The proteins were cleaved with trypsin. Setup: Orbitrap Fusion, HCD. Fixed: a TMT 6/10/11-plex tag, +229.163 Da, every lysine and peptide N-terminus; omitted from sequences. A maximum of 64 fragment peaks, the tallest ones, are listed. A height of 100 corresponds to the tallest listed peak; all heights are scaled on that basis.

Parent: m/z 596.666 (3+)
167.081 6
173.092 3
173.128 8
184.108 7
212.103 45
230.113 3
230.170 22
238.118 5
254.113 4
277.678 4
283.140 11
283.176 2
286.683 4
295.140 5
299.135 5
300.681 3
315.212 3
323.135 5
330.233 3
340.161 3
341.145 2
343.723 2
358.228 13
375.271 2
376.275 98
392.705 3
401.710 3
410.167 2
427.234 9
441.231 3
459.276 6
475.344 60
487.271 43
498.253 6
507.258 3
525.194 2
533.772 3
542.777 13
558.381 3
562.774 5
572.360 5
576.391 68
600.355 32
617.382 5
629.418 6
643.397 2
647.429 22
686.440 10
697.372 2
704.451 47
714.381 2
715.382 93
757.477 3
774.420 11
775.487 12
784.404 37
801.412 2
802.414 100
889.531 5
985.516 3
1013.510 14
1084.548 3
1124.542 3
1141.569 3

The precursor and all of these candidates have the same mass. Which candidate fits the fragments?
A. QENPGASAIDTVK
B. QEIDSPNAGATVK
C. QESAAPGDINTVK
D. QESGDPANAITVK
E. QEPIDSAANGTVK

B; QEIDSPNAGATVK. The number of matched b and y ions is 5 for A, 15 for B, 5 for C, 5 for D and 6 for E.

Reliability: almost certain
Ions assigned:
- 173.09: AT internal
- 184.11: PN-CO internal
- 212.10: PN internal
- 230.11: GAT internal
- 230.17: whole tag
- 283.14: PNA internal
- 299.14: SPN internal
- 315.21: y4-H2O++
- 330.23: a1
- 340.16: PNAG internal
- 343.72: y5-H2O++
- 358.23: b1
- 376.28: y1
- 459.28: a2
- 475.34: y2
- 487.27: b2
- 558.38: y3-H2O
- 572.36: a3
- 576.39: y3
- 600.36: b3
- 629.42: y4-H2O
- 647.43: y4
- 686.44: y5-H2O
- 697.37: b4-H2O
- 704.45: y5
- 715.38: b4
- 757.48: y6-H2O
- 774.42: a5
- 775.49: y6
- 784.40: b5-H2O
- 802.41: b5
- 889.53: y7
- 985.52: a7
- 1013.51: b7
- 1084.55: b8
- 1124.54: b9-NH3
- 1141.57: b9